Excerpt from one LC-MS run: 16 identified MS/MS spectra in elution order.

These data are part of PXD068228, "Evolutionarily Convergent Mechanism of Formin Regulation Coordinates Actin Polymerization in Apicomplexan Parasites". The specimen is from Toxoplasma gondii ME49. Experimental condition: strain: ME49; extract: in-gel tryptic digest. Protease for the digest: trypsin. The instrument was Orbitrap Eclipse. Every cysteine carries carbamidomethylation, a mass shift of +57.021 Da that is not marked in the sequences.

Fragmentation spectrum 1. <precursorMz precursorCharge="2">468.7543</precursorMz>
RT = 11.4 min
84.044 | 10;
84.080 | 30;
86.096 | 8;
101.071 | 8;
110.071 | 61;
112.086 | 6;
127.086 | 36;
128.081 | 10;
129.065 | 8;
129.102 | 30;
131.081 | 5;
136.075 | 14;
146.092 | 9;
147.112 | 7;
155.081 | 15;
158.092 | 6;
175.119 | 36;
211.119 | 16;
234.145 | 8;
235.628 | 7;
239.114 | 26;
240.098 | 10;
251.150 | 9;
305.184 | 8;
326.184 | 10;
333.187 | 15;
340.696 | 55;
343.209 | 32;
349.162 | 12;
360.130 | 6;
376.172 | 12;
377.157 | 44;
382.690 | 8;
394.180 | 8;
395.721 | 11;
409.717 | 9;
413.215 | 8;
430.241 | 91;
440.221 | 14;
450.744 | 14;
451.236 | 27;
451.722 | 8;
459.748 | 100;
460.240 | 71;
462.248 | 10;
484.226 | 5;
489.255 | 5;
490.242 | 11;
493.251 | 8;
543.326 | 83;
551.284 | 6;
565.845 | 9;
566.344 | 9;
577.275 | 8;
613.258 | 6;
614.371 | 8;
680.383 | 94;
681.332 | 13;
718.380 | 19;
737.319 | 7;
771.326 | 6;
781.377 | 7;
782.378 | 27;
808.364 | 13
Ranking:
1. QQHLSPAR 99%
Modifications: none
Molecular formula: C39H65N15O12
Assigned peaks: immonium Q-17 = 84.044, immonium L/I = 86.096, a1 = 101.071, immonium H = 110.071, immonium R-17 = 112.086, y1-17 = 158.092, y1 = 175.119, b2-18 = 239.114, b2-17 = 240.098, int(HL) = 251.150, y3-17 = 326.184, y6^2 = 340.696, y3 = 343.209, b3-18 = 376.172, b3-17 = 377.157, b3 = 394.180, y7-18^2 = 395.721, y4-17 = 413.215, y4 = 430.241, prec-18^2 = 459.748, prec-17^2 = 460.240, b4-18 = 489.255, b4-17 = 490.242, y5 = 543.326, b5-17 = 577.275, y6 = 680.383

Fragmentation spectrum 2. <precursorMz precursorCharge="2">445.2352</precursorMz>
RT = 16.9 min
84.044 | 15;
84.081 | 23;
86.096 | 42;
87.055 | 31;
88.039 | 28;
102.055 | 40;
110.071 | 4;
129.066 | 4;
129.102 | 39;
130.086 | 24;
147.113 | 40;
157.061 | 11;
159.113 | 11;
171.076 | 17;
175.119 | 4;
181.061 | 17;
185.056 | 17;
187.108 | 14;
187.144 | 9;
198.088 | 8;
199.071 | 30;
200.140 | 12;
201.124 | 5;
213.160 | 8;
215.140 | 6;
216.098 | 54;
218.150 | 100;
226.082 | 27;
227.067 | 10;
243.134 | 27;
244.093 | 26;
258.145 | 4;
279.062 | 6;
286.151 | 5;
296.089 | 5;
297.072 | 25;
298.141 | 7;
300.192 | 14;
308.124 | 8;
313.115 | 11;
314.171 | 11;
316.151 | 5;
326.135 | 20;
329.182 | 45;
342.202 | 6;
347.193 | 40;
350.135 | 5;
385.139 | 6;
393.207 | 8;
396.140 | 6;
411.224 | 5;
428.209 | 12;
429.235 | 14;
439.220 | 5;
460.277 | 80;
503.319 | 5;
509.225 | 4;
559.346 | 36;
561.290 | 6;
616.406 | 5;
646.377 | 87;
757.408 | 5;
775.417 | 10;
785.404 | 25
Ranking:
1. NESVLEAK 99%
Modifications: none
Molecular formula: C37H64N10O15
Assigned peaks: immonium E-18 = 84.044, immonium K-17 = 84.081, immonium L/I = 86.096, a1 = 87.055, immonium E = 102.055, y1-18 = 129.102, y1-17 = 130.086, y1 = 147.113, int(SV-28) = 159.113, int(SV) = 187.108, y2-18 = 200.140, y2-17 = 201.124, int(VL) = 213.160, int(LE-28) = 215.140, a2 = 216.098, y2 = 218.150, b2-18 = 226.082, b2-17 = 227.067, int(LE) = 243.134, b2 = 244.093, int(ESV-18) = 298.141, int(SVL) = 300.192, b3-18 = 313.115, int(LEA) = 314.171, int(ESV) = 316.151, y3-18 = 329.182, int(VLE) = 342.202, y3 = 347.193, int(ESVL) = 429.235, y4 = 460.277, y5 = 559.346, y6 = 646.377, y7-18 = 757.408, y7 = 775.417

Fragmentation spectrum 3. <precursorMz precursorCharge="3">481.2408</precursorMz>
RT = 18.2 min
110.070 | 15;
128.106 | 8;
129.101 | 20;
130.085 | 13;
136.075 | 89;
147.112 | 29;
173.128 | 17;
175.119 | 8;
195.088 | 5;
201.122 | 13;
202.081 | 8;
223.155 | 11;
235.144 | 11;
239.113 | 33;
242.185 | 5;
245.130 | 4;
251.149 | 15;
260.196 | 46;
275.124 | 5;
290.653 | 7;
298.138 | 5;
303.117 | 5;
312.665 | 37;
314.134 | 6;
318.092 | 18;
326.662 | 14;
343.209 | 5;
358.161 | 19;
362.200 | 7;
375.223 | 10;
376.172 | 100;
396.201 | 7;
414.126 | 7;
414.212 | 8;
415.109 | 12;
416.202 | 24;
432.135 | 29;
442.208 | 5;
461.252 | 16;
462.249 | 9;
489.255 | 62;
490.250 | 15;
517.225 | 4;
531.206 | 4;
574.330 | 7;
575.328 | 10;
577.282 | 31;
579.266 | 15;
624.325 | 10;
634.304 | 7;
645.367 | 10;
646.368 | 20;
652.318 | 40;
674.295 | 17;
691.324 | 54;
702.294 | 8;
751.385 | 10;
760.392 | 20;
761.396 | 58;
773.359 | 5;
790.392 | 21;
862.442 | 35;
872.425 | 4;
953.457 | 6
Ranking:
1. THHIYVNSDDIK 99%
Modifications: none
Molecular formula: C63H96N18O21
Assigned peaks: immonium H = 110.070, y1-18 = 129.101, y1-17 = 130.085, immonium Y = 136.075, y1 = 147.112, int(NS) = 202.081, int(HI-28) = 223.155, b2 = 239.113, y2-18 = 242.185, b4^2 = 245.130, int(HI) = 251.149, y2 = 260.196, int(HH) = 275.124, int(SDD) = 318.092, b5^2 = 326.662, b3-18 = 358.161, y3 = 375.223, b3 = 376.172, int(HIY) = 414.212, int(NSDD) = 432.135, b4 = 489.255, y4 = 490.250, y5 = 577.282, a5 = 624.325, b5-18 = 634.304, b5 = 652.318, y6-17 = 674.295, y6 = 691.324, b6 = 751.385, y7-17 = 773.359, y7 = 790.392, y8 = 953.457

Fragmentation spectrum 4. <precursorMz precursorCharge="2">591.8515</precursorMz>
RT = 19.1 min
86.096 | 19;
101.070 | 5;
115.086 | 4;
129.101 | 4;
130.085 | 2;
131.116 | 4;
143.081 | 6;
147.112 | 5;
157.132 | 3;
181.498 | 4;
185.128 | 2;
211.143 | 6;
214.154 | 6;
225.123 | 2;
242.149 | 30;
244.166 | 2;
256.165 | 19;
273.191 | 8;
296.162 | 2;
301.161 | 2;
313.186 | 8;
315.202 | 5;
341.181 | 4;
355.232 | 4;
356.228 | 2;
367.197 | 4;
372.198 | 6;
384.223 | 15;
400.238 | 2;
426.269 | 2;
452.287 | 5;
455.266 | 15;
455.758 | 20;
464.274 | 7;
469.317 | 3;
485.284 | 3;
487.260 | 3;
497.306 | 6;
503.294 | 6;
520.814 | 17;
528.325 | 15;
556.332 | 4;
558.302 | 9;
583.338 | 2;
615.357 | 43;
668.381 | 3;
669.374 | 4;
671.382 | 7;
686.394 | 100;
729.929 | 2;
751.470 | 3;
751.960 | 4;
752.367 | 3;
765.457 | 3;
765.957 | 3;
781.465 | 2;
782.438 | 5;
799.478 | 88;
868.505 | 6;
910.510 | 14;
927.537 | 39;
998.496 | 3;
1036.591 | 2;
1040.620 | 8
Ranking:
1. AALQLASGRPAK 99%
Modifications: none
Molecular formula: C51H91N17O15
Assigned peaks: immonium L/I = 86.096, immonium Q = 101.070, a2 = 115.086, y1-18 = 129.101, y1-17 = 130.085, b2 = 143.081, y1 = 147.112, int(AL-28) = 157.132, int(AL) = 185.128, int(LQ-28) = 214.154, int(LQ) = 242.149, b3 = 256.165, int(SGR) = 301.161, int(ALQ) = 313.186, y3 = 315.202, int(LQL) = 355.232, a4 = 356.228, b4-17 = 367.197, int(ASGR) = 372.198, b4 = 384.223, y8^2 = 400.238, int(ALQL) = 426.269, y9-18^2 = 455.266, y9-17^2 = 455.758, y9^2 = 464.274, b5 = 497.306, y10^2 = 520.814, y5 = 528.325, y11^2 = 556.332, prec-17^2 = 583.338, y6 = 615.357, y7-18 = 668.381, y7-17 = 669.374, y7 = 686.394, y8-18 = 781.465, y8 = 799.478, b9 = 868.505, y9-17 = 910.510, y9 = 927.537, b11 = 1036.591, y10 = 1040.620

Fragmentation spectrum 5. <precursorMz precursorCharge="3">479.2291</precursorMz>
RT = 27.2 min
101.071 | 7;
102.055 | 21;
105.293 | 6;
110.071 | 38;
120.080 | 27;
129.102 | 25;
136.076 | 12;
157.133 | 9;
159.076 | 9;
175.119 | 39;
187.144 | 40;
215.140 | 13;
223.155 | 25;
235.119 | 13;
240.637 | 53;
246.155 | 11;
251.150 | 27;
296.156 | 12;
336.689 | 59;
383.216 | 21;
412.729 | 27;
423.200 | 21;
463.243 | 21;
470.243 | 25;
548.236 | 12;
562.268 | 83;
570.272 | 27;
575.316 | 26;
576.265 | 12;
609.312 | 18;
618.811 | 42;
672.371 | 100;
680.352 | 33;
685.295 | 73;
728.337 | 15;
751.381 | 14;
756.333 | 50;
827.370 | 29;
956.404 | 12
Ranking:
1. HLGDFDAAEPHAR 99%
Modifications: none
Molecular formula: C62H90N20O20
Assigned peaks: immonium E = 102.055, immonium H = 110.071, immonium F = 120.080, y1 = 175.119, a2 = 223.155, int(PH) = 235.119, y4^2 = 240.637, y2 = 246.155, b2 = 251.150, y5-18^2 = 296.156, y3 = 383.216, b4 = 423.200, y4-17 = 463.243, b5 = 570.272, y5 = 609.312, y6 = 680.352, b6 = 685.295, a7 = 728.337, y7 = 751.381, b7 = 756.333, b8 = 827.370, b9 = 956.404

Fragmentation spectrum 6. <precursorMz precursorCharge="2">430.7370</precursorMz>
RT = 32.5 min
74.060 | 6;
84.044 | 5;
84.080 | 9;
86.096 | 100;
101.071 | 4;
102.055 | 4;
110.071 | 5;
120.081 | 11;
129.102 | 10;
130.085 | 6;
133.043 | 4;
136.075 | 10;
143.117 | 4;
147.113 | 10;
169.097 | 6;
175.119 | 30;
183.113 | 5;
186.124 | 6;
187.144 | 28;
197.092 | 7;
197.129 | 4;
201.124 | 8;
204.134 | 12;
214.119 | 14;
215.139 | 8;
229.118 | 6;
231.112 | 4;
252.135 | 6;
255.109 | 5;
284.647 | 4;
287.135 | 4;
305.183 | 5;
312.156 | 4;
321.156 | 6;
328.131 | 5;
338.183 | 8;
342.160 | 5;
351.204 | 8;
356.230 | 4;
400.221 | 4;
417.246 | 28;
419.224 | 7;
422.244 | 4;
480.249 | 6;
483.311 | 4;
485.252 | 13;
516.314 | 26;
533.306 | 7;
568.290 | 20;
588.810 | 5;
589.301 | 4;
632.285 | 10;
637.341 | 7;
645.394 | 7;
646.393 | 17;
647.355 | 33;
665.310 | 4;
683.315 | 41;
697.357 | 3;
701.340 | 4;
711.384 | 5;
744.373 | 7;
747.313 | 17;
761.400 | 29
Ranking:
1. VNMVLER 99%
Modifications: none
Molecular formula: C36H65N11O11S
Assigned peaks: immonium E-18 = 84.044, immonium L/I = 86.096, immonium E = 102.055, y1 = 175.119, a2 = 186.124, b2-17 = 197.092, b2 = 214.119, y2-17 = 287.135, b3-17 = 328.131, y3-17 = 400.221, y3 = 417.246, y4 = 516.314, y5 = 647.355, y6-17 = 744.373, y6 = 761.400

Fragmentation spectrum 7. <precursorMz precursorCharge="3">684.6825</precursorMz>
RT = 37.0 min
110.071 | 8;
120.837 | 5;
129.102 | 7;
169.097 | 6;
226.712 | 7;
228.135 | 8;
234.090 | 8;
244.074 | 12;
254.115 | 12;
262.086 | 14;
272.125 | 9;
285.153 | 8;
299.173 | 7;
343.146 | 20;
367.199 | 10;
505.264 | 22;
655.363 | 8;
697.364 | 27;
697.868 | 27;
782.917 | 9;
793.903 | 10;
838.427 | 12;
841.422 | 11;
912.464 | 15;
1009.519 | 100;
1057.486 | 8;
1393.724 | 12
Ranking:
1. CTVQGLPSSLPAGETGHGKR 90%
Modifications: only the fixed ones
Molecular formula: C85H142N28O29S
Assigned peaks: immonium H = 110.071, int(PA) = 169.097, int(VQ) = 228.135, a2 = 234.090, b2-18 = 244.074, int(PSS-18) = 254.115, b2 = 262.086, int(PSS) = 272.125, int(QGL) = 299.173, b3-18 = 343.146, y10^2 = 505.264, y6 = 655.363, y14^2 = 697.364, y14^2 13C = 697.868, y8 = 841.422, y9 = 912.464, y10 = 1009.519, y14 = 1393.724

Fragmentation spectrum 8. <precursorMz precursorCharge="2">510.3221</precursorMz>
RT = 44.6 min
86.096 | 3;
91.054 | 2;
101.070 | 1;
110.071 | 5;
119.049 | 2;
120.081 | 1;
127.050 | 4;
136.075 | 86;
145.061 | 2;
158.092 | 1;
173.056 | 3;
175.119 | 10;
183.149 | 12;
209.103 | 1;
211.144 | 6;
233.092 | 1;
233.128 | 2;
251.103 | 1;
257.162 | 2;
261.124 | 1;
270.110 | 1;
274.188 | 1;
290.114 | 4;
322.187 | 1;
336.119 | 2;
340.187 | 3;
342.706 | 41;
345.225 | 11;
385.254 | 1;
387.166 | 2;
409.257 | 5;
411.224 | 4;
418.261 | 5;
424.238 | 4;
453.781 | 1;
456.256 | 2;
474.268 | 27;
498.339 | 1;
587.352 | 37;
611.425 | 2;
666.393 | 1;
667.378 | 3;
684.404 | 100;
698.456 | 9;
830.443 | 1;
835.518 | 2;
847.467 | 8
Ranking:
1. IAHSLLPLR 90%
Modifications: none
Molecular formula: C47H82N14O11
Assigned peaks: immonium L/I = 86.096, immonium H = 110.071, y1-17 = 158.092, y1 = 175.119, b3 = 322.187, y3 = 385.254, y7-18^2 = 409.257, y7^2 = 418.261, y8^2 = 453.781, y4 = 498.339, y5 = 611.425, y6 = 698.456, y7 = 835.518

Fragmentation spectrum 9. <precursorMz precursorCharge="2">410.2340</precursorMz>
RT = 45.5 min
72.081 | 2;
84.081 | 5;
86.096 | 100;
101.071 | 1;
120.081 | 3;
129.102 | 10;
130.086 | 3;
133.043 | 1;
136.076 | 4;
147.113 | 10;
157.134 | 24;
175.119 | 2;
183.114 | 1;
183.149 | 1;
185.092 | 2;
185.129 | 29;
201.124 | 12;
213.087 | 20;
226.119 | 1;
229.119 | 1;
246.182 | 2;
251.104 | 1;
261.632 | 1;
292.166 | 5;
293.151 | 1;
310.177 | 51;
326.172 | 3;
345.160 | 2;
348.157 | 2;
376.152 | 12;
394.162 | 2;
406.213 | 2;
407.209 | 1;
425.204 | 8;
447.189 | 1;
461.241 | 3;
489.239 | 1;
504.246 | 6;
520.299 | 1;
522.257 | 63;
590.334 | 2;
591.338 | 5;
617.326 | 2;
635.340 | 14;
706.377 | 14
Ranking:
1. IAIPDYK 99%
Modifications: none
Molecular formula: C39H62N8O11
Assigned peaks: immonium K-17 = 84.081, immonium L/I = 86.096, y1-18 = 129.102, y1-17 = 130.086, immonium Y = 136.076, y1 = 147.113, a2 = 157.134, int(PD-28) = 185.092, b2 = 185.129, int(PD) = 213.087, y4^2 = 261.632, y2-18 = 292.166, y2-17 = 293.151, y2 = 310.177, int(IPD) = 326.172, int(PDY) = 376.152, y3 = 425.204, int(IPDY) = 489.239, y4-18 = 504.246, y4 = 522.257, y5-18 = 617.326, y5 = 635.340, y6 = 706.377

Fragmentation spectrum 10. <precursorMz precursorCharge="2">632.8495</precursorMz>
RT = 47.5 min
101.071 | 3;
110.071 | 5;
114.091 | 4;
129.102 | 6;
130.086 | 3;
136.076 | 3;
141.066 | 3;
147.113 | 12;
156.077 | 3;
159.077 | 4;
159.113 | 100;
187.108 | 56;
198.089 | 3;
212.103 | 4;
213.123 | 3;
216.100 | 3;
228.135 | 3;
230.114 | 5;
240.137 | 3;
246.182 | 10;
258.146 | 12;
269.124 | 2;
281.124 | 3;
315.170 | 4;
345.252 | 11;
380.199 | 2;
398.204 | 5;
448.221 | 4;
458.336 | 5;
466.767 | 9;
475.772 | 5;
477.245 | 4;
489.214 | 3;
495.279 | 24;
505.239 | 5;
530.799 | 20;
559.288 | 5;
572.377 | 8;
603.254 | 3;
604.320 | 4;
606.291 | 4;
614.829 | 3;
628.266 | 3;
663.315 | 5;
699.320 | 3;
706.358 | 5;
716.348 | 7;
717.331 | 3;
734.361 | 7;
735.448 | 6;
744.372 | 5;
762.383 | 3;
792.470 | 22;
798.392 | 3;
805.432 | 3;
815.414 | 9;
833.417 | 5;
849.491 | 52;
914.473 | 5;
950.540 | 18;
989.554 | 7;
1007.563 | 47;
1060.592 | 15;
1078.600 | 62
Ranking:
1. SVAGTGGYNIVVK 99%
Modifications: none
Molecular formula: C56H93N15O18
Assigned peaks: y1-18 = 129.102, y1-17 = 130.086, immonium Y = 136.076, int(GT-18) = 141.066, y1 = 147.113, int(GT) = 159.077, a2 = 159.113, b2 = 187.108, int(GTG-18) = 198.089, int(AGT-18) = 212.103, int(GTG) = 216.100, int(NI) = 228.135, int(AGT) = 230.114, b3-18 = 240.137, y2 = 246.182, b3 = 258.146, b4 = 315.170, y3 = 345.252, b5-18 = 398.204, int(GYNI) = 448.221, y4 = 458.336, y9-18^2 = 466.767, y9^2 = 475.772, y10-18^2 = 495.279, y11-18^2 = 530.799, y5 = 572.377, y6 = 735.448, y7 = 792.470, y8 = 849.491, y9 = 950.540, y10-18 = 989.554, y10 = 1007.563, y11-18 = 1060.592, y11 = 1078.600

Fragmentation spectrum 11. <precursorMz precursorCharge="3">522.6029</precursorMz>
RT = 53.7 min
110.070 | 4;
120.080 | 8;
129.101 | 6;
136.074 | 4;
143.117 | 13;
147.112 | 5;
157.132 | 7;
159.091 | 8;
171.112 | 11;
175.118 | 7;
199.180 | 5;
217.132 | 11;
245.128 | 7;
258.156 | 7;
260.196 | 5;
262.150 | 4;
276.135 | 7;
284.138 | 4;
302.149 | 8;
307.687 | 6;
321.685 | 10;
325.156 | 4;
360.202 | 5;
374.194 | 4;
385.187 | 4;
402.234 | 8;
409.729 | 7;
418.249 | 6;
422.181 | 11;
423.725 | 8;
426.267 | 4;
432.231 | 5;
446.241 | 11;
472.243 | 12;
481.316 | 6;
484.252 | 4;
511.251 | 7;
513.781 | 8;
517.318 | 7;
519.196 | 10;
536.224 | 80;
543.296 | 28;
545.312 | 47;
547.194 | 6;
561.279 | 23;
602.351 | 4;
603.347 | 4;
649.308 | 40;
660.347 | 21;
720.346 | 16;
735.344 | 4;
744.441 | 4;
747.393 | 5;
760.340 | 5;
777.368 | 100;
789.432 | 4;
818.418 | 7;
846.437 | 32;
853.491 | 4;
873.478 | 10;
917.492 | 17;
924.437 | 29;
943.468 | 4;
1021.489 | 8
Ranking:
1. M(ox)KGIVPFGAINCSR 99%
Modifications: oxidation on M1
Molecular formula: C67H112N20O19S2
Assigned peaks: immonium F = 120.080, int(GI-28) = 143.117, int(GI) = 171.112, y1 = 175.118, y2-17 = 245.128, y2 = 262.150, b2 = 276.135, int(PFG) = 302.149, b6^2 = 321.685, y5^2 = 325.156, a4 = 418.249, y3 = 422.181, b8^2 = 423.725, b4 = 446.241, b5-64 = 481.316, y9^2 = 511.251, a5 = 517.318, y4-17 = 519.196, y4 = 536.224, b5 = 545.312, y5 = 649.308, y6 = 720.346, y7-17 = 760.340, y7 = 777.368, b7 = 789.432, b9-64 = 853.491, b9 = 917.492, y8 = 924.437, y9 = 1021.489

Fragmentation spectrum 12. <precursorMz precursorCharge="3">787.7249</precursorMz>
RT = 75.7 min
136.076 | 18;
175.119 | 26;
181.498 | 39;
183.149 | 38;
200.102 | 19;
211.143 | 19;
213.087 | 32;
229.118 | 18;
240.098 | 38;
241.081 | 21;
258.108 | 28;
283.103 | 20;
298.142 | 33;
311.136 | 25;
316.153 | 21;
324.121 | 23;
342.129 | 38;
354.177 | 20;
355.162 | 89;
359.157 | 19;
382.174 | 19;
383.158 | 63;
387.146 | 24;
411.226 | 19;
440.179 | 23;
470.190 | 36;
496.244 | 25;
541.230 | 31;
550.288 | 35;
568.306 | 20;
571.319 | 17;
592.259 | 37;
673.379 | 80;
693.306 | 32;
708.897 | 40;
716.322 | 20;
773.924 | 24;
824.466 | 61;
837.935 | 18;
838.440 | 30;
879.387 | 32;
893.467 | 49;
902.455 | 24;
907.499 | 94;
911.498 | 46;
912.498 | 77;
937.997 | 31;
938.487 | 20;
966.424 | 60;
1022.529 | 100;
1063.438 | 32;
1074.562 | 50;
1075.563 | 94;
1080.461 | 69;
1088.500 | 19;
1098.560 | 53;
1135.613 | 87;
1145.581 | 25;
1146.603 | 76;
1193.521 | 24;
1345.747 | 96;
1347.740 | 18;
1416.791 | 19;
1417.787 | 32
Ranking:
1. ETEQAQEEAPIIDGTGELFKR 90%
Modifications: none
Molecular formula: C101H161N27O38
Assigned peaks: y1 = 175.119, b2-18 = 213.087, int(EAP) = 298.142, b3-18 = 342.129, int(TEQ) = 359.157, int(EAPI) = 411.226, b4-18 = 470.190, b5-18 = 541.230, y10^2 = 568.306, y12^2 = 673.379, y13^2 = 708.897, y15^2 = 837.935, y15^2 13C = 838.440, y8 = 907.499, y9 = 1022.529, y10 = 1135.613, y12 = 1345.747, y13 = 1416.791, y13 13C = 1417.787

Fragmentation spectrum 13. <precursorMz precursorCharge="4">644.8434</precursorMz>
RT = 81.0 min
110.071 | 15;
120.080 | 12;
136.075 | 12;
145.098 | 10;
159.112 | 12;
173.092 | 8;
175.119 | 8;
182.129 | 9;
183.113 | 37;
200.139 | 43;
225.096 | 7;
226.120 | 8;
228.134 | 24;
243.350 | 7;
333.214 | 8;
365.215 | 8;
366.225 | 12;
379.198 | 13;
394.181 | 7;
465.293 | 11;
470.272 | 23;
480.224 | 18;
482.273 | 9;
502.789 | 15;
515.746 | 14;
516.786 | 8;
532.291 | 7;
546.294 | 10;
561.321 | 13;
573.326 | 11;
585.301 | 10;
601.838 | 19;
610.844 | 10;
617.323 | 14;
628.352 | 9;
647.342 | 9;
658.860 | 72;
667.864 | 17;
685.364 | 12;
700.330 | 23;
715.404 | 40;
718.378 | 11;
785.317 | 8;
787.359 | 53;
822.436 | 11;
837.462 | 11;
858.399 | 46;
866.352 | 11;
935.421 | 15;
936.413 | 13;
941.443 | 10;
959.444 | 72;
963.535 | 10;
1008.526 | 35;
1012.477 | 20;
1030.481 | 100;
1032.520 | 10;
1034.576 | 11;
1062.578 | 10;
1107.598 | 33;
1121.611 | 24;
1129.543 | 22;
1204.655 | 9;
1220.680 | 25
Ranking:
1. QVVSAAFHPILGNLVATASDDHSVK 98%
Modifications: none
Molecular formula: C114H182N32O36
Assigned peaks: immonium H = 110.071, immonium F = 120.080, int(AT-28) = 145.098, int(AT) = 173.092, a2 = 200.139, b2 = 228.134, y3 = 333.214, y7^2 = 394.181, y4 = 470.272, y9^2 = 480.224, y10^2 = 515.746, b10-18^2 = 516.786, b11-18^2 = 573.326, y5 = 585.301, b12-18^2 = 601.838, b12^2 = 610.844, b13-18^2 = 658.860, b13^2 = 667.864, b7-18 = 685.364, y6 = 700.330, b14-18^2 = 715.404, y7 = 787.359, y8 = 858.399, y9 = 959.444, y10-18 = 1012.477, y10 = 1030.481, y11 = 1129.543, b12 = 1220.680

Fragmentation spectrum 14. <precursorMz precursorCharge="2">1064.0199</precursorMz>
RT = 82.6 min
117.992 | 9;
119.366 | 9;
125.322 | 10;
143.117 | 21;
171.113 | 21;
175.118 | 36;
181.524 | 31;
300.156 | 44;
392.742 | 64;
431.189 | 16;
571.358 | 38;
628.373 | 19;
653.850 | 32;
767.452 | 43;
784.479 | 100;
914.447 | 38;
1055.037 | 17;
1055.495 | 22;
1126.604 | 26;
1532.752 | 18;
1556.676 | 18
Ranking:
1. AVEMFNEYMLDGRPISVR 90%
Modifications: none
Molecular formula: C93H147N25O28S2
Assigned peaks: a2 = 143.117, b2 = 171.113, y1 = 175.118, b3 = 300.156, y5 = 571.358, y11^2 = 653.850, y7-17 = 767.452, y7 = 784.479, y15^2 = 914.447, y10-17 = 1126.604, y13-17 = 1532.752, b13 = 1556.676

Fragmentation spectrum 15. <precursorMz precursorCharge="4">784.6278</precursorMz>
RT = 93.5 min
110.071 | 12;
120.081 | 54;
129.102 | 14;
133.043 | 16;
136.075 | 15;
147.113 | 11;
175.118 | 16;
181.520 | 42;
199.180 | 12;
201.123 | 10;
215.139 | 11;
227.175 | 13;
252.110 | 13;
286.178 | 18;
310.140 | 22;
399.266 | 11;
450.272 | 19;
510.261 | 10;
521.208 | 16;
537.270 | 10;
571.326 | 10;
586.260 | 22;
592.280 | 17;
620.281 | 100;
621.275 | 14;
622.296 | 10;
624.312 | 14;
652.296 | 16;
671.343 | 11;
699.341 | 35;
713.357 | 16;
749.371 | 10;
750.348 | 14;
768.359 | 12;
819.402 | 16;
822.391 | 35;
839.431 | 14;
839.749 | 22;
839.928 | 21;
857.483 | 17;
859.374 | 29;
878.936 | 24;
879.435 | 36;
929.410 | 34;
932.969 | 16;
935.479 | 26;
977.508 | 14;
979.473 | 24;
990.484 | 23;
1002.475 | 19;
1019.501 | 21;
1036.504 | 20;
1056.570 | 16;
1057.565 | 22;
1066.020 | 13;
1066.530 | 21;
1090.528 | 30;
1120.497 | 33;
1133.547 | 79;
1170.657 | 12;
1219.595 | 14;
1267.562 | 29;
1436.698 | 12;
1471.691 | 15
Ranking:
1. NHGPDVPPDVQDSVLEAFQASLDDEKNKA 90%
Modifications: none
Molecular formula: C134H207N37O50
Assigned peaks: immonium H = 110.071, immonium F = 120.081, y2-17 = 201.123, b2 = 252.110, int(PPD) = 310.140, y9^2 = 510.261, b5 = 521.208, int(PPDVQ) = 537.270, y5-18 = 571.326, a6 = 592.280, b6 = 620.281, int(PPDVQD) = 652.296, y15^2 = 839.928, b9 = 929.410, y17^2 = 932.969, y18^2 = 990.484, y9-17 = 1002.475, y9 = 1019.501, y10 = 1090.528, y13 = 1436.698

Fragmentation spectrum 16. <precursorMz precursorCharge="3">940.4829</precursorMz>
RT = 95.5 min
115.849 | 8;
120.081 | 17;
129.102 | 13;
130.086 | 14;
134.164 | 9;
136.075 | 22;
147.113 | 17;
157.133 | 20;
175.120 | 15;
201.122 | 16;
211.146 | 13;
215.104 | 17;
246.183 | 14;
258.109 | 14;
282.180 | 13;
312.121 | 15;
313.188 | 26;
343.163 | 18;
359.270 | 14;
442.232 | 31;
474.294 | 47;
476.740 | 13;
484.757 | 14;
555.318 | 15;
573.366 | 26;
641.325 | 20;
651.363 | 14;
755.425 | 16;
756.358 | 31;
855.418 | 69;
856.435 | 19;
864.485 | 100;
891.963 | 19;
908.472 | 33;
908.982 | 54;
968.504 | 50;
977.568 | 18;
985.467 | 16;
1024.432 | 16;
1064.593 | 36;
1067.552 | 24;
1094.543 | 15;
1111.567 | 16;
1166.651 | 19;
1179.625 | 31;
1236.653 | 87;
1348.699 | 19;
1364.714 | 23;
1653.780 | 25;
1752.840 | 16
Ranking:
1. ALQEAGADVLVVDSSQGDSIYQVDLVK 99%
Modifications: none
Molecular formula: C122H199N31O45
Assigned peaks: y1-18 = 129.102, y1-17 = 130.086, immonium Y = 136.075, y1 = 147.113, a2 = 157.133, int(SI) = 201.122, int(DV) = 215.104, y2 = 246.183, int(QE) = 258.109, b3 = 313.188, int(QVD) = 343.163, y3 = 359.270, b4 = 442.232, y4 = 474.294, y5 = 573.366, b7 = 641.325, b8 = 756.358, b9 = 855.418, y7 = 864.485, b10 = 968.504, y8 = 977.568, y9 = 1064.593, b12 = 1166.651, y10 = 1179.625, y11 = 1236.653, y12 = 1364.714, y15 = 1653.780, y16 = 1752.840